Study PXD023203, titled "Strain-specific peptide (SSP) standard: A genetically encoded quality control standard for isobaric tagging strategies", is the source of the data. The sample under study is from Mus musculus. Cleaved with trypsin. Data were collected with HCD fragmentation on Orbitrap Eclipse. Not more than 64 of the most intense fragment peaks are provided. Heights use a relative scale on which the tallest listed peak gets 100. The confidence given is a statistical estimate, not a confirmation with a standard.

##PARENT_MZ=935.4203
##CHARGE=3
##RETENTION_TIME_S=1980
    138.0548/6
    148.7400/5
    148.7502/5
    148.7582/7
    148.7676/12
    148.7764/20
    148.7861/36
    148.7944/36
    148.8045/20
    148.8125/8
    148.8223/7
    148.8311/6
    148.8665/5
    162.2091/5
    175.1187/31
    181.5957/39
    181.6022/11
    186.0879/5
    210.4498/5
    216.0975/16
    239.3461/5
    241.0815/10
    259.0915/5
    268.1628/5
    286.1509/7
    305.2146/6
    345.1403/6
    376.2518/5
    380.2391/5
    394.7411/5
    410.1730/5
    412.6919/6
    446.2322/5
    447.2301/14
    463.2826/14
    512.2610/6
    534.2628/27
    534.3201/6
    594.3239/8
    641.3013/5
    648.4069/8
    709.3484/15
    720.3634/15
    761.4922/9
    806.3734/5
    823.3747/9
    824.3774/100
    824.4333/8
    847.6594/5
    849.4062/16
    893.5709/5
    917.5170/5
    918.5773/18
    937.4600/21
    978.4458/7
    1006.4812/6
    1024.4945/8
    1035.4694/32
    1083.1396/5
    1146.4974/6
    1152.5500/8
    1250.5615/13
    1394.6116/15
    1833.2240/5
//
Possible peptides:
1. [TMTpro]-GTMDDISQEEGSSQGEESVSGSQR	99%
Modified residues: a TMTpro tag on the N-terminus
Precursor error: +0.6 ppm
Explained intensity: 53%
Cleavages seen: 16 of 23
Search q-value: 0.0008
Species: Mus musculus
Order not shown by the fragments: G1-T2, G11-S12, S13-Q14, S18-V19, G21-Q23
Annotation:
175.1187: y1
447.2301: y4
534.2628: y5
720.3634: y7
849.4062: y8
978.4458: y9
1035.4694: y10
1250.5615: y12
1394.6116: y14
463.2826: b2
594.3239: b3
709.3484: b4
824.3774: b5
937.4600: b6
1024.4945: b7
1152.5500: b8
286.1509: y2-NH3
1146.4974: y11-NH3
806.3734: b5-H2O
1006.4812: b7-H2O
186.0879: int. QG
216.0975: int. SQ
241.0815: int. EE-H2O
259.0915: int. EE
345.1403: int. SQE
305.2146: cleaved tag